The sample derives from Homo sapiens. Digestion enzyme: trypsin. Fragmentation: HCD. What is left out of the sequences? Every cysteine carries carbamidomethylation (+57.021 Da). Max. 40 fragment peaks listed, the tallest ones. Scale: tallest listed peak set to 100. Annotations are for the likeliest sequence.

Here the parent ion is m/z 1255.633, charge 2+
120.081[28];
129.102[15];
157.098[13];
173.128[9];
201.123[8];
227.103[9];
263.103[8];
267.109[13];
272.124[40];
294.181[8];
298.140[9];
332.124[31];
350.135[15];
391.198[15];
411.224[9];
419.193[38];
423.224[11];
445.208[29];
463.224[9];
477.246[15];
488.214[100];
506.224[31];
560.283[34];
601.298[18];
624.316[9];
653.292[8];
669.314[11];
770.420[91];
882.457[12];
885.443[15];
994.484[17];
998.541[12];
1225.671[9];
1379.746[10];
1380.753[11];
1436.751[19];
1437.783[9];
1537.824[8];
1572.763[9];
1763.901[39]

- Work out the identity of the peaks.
  120.081: imm(F)
129.102: a1
157.098: b1
173.128: internal SL-CO
201.123: internal SL
227.103: internal PE
263.103: internal DF
267.109: internal HE
272.124: b2
294.181: y2
332.124: internal DFS-H2O
350.135: internal DFS
391.198: a3
419.193: b3
423.224: y3
477.246: internal PIHE
488.214: b4-H2O
506.224: b4
560.283: y4
601.298: b5-H2O
624.316: internal PIHEF
770.420: y6
882.457: y16++
885.443: y7
998.541: y8
1225.671: y10
1379.746: y12
1380.753: y12 13C
1436.751: y13
1763.901: y16

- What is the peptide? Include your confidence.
  (+43.01)-LDFSLQPETGPGNLIDPIHEFK
Match probability: 0.99

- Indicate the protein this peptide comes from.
  Sterile alpha motif domain-containing protein 9 (SAMD9, Q5K651), residues 177 to 198.

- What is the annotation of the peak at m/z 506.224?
  The peak at m/z 506.224 is the ion b4, which here means the first 4 residues (LDFS), charge 1+.

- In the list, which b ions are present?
  b1, b2, b3 and b4.